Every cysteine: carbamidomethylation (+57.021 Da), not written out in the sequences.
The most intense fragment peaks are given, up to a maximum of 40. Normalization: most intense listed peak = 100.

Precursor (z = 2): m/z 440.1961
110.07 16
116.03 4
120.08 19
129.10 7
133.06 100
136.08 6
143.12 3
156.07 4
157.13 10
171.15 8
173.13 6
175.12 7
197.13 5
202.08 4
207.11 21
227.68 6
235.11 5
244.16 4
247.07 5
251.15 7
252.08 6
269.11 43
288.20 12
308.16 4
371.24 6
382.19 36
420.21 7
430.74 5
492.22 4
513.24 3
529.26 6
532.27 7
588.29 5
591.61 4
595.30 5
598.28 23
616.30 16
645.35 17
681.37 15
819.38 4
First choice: MHIFSMN (0.98)
PTMs: none
Intensity explained: 63%
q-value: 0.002
Protein match: SUMO-activating enzyme subunit 2 (UBA2, Q9UBT2)
Residues: 363-369
Protein's organism: Homo sapiens
Neutral mass: 878.378 Da
Residues whose order the peaks leave open: M1-H2
Fragment annotation:
133.06 y1
269.11 b2
382.19 b3
529.26 b4
616.30 b5
116.03 y1-NH3
247.07 y2-NH3
598.28 b5-H2O
207.11 internal FS-CO
235.11 internal FS
251.15 internal HI
110.07 Imm-H
120.08 Imm-F

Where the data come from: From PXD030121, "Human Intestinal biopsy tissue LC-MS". The sample originates from Homo sapiens. The sample: material: colon biopsy tissue; clinical group: severe ulcerative colitis; treatment: none (no infliximab history). Proteolysis: trypsin. Instrument: Orbitrap Exploris 480 (fragmentation by HCD).